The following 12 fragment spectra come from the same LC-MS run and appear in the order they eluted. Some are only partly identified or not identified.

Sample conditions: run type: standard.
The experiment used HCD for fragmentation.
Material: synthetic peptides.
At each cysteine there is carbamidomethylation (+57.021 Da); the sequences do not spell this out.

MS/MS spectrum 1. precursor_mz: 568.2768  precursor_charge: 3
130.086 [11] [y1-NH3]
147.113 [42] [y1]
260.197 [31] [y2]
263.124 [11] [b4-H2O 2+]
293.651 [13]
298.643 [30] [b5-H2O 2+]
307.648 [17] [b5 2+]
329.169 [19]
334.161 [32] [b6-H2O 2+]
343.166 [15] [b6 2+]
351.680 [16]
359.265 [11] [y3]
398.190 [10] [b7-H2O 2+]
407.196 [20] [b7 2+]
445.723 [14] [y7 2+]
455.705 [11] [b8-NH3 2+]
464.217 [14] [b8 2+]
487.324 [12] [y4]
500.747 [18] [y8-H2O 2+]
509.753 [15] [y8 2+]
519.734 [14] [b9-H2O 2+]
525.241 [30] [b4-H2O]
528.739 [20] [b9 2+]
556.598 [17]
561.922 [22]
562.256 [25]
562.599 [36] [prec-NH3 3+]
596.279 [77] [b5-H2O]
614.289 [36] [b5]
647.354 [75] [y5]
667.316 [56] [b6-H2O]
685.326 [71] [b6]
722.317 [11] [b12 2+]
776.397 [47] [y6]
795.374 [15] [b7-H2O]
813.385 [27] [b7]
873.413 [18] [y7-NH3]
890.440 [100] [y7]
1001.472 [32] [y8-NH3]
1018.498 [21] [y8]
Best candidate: EERQAAQNECQVLK [near certain]

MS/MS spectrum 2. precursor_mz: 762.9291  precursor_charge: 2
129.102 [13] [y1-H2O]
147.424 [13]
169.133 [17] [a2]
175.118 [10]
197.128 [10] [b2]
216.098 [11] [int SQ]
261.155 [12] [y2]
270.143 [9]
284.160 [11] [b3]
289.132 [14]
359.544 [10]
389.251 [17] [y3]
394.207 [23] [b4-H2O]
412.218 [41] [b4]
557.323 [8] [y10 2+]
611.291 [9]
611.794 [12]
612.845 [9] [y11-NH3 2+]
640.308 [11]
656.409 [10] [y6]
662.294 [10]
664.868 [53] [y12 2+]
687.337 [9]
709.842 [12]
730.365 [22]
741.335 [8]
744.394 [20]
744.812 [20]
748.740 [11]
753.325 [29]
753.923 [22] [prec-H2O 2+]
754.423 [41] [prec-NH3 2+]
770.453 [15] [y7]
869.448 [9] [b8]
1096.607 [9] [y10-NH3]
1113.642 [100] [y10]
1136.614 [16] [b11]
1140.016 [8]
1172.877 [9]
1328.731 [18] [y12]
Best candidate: PVSQPFVNPAVKNK [near certain]

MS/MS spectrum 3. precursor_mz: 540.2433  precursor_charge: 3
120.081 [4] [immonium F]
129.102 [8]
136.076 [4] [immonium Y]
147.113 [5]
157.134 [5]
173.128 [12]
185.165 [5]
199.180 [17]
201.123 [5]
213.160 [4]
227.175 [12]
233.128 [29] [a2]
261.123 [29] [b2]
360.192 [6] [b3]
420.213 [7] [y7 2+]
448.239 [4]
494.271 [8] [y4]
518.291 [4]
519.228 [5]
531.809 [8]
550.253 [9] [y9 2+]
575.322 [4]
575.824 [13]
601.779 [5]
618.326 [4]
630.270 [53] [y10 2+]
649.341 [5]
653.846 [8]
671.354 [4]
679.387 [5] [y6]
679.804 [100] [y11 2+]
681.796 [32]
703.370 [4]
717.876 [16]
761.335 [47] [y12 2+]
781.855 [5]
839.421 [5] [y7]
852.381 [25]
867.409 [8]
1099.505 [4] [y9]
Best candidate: PYVCMECGKAFTR [near certain]

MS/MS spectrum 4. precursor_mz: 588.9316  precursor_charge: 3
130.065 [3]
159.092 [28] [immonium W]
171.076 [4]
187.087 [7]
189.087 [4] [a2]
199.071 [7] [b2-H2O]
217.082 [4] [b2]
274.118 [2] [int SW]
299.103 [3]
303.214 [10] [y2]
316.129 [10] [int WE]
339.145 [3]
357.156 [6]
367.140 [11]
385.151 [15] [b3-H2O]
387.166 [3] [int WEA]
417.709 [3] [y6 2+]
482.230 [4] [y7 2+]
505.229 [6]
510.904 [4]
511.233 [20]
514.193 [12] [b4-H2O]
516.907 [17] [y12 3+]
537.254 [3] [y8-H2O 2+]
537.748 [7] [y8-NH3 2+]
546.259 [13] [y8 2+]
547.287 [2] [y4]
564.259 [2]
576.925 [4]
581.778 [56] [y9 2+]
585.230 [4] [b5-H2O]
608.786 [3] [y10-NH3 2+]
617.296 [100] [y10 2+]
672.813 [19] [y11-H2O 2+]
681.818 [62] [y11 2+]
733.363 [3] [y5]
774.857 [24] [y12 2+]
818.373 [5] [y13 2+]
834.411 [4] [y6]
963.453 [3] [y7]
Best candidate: ESWEAAQETWEDKR [near certain]

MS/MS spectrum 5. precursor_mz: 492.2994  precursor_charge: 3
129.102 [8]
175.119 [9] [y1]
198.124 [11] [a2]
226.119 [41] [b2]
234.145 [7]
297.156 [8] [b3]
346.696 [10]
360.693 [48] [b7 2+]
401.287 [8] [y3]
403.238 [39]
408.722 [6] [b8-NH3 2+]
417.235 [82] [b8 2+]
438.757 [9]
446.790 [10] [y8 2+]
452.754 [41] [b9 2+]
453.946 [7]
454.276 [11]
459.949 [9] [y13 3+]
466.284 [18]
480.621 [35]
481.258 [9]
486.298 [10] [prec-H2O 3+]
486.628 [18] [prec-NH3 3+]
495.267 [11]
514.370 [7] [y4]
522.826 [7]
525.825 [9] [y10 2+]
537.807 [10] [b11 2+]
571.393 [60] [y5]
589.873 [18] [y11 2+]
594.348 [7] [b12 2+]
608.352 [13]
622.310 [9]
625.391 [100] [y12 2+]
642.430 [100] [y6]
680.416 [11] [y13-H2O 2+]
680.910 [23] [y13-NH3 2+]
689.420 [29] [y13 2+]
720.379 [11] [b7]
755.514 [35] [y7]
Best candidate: PQAKSAHLAGLLLR [near certain]

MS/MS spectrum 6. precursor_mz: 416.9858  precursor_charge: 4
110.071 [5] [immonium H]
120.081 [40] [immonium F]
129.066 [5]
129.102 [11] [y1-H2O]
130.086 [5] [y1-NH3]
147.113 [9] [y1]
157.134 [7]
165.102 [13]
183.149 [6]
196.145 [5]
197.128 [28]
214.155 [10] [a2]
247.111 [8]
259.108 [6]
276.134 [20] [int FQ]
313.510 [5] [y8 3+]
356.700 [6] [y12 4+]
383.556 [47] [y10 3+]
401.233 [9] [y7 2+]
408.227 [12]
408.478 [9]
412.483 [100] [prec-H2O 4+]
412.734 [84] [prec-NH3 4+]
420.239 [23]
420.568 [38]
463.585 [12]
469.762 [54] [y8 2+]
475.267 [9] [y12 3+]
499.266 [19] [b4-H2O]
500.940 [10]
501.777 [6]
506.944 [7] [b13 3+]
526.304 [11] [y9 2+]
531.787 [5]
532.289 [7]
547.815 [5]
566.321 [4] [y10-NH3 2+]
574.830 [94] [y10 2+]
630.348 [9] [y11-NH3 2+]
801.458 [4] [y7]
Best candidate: QIFQPLHALRNAEK [very likely]

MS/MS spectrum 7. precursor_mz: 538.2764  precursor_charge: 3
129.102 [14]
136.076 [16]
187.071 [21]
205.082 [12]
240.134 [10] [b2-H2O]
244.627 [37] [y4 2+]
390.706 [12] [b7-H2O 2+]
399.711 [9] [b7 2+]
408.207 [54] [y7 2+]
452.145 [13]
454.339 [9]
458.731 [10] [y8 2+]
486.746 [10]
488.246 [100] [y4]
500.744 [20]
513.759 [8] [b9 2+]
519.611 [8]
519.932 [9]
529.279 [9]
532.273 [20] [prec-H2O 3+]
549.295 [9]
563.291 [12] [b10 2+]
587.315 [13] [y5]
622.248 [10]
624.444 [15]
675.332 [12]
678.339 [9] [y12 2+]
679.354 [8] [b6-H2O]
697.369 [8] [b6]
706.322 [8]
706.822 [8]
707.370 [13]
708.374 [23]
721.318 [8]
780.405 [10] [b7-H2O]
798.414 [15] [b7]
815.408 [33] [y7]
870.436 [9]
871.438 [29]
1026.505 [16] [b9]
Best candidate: EKPGWVTPMVPESR [very likely]

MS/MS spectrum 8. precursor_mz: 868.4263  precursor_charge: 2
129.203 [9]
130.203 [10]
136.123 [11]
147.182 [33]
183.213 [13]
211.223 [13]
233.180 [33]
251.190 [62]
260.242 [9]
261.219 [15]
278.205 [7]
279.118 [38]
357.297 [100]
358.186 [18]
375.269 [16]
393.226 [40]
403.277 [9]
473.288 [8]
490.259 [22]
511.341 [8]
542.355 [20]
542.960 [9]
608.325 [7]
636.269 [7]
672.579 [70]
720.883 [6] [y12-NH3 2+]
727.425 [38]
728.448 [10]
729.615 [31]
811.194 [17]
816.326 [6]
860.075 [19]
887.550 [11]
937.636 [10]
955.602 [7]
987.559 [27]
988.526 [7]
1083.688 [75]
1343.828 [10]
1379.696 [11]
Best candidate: DYNPYPVCRVDPIK [toss-up]

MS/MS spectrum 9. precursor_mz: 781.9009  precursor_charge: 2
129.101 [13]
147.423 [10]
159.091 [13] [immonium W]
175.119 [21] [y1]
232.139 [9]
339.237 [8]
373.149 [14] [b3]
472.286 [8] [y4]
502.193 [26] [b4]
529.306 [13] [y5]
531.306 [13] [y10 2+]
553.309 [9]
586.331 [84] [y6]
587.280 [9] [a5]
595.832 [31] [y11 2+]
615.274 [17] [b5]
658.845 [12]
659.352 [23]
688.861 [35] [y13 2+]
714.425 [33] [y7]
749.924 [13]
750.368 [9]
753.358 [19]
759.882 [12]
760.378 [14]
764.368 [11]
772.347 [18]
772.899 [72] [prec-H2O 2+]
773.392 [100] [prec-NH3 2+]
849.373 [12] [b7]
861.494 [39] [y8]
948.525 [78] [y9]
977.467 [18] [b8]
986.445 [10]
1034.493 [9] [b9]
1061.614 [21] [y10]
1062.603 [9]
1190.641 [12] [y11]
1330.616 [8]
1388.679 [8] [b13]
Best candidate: WGEELSFKGGPTVR [near certain]

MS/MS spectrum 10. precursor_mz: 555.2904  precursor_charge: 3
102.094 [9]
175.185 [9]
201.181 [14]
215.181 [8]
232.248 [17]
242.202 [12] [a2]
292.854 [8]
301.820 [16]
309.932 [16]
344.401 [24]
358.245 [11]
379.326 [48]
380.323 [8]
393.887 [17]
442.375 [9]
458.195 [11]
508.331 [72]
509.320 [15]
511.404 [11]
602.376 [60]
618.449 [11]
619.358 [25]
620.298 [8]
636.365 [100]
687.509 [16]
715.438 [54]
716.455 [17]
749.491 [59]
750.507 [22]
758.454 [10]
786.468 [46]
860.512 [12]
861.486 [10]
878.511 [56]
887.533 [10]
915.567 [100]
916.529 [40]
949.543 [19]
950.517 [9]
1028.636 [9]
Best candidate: LRATCLAELQEFGR [toss-up]

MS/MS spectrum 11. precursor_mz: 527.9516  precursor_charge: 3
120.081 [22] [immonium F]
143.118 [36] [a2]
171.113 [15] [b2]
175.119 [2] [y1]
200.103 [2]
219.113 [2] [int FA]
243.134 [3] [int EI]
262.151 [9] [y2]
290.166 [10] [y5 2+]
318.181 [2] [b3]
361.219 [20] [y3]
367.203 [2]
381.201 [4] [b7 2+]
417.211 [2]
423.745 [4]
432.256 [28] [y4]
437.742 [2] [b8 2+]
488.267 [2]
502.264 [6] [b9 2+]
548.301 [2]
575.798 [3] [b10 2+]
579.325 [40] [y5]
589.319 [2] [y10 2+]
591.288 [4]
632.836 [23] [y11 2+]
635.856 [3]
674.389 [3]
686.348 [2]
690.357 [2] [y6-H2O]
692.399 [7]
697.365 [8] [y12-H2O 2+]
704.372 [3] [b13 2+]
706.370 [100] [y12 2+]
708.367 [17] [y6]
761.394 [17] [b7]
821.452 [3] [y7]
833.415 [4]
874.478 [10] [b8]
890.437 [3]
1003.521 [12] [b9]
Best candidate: GLFSRAEIEFAVSR [near certain]

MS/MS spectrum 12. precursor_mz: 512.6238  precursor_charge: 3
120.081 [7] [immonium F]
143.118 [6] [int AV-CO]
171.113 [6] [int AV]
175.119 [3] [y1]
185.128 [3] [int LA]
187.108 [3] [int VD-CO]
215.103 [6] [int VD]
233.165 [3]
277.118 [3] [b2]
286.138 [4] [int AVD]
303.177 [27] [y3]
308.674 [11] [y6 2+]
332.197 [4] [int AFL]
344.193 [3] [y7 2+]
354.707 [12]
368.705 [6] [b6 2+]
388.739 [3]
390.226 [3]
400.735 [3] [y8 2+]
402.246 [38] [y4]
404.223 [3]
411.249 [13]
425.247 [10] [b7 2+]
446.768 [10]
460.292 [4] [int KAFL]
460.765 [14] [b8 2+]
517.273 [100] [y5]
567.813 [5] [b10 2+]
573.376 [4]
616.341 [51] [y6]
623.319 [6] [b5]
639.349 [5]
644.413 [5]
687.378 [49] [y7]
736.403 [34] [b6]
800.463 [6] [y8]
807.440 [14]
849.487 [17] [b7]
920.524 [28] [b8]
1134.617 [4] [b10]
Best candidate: FEKAFLLAVDVGAR [near certain]